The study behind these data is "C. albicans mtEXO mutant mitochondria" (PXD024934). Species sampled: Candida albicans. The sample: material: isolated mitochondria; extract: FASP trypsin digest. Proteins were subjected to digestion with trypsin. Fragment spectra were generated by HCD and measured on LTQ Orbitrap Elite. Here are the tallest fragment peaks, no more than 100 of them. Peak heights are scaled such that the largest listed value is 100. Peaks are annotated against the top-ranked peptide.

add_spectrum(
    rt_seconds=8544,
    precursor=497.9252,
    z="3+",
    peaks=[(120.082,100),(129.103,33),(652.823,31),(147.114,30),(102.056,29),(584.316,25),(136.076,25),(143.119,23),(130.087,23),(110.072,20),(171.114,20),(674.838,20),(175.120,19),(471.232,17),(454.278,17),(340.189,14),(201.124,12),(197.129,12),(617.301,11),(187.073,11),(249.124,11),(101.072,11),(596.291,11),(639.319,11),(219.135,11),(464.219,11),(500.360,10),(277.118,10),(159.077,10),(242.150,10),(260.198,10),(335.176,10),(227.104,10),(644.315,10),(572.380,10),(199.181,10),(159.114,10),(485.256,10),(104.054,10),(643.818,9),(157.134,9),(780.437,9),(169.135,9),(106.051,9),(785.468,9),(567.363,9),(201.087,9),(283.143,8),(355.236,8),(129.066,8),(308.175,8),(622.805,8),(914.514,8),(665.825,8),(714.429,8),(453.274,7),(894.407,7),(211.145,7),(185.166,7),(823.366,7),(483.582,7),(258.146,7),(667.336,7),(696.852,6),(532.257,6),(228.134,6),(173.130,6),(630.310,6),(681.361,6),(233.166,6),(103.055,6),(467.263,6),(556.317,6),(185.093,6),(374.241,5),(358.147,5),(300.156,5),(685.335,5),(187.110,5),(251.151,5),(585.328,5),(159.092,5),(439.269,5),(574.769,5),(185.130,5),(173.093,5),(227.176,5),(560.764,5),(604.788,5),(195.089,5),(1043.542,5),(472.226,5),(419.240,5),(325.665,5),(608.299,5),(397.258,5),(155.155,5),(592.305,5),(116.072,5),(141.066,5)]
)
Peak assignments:
mz,ion
147.114,y1 +K
335.176,y3 +GM
464.219,y4 +E
823.366,y7 +EMV
894.407,y8 +A
696.852,y14 2+
130.087,y1-NH3
467.263,b6-H2O
780.437,b9-H2O
129.103,a2
102.056,immonium E
104.054,immonium M
Candidate: VGSIGAIAEMVEGMK, 90%
Modifications: none
Molecular formula: C63H110N16O21S2
Theoretical neutral mass: 1490.7473 Da
Explained intensity: 17%
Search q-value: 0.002
Observed mass: 1490.754 Da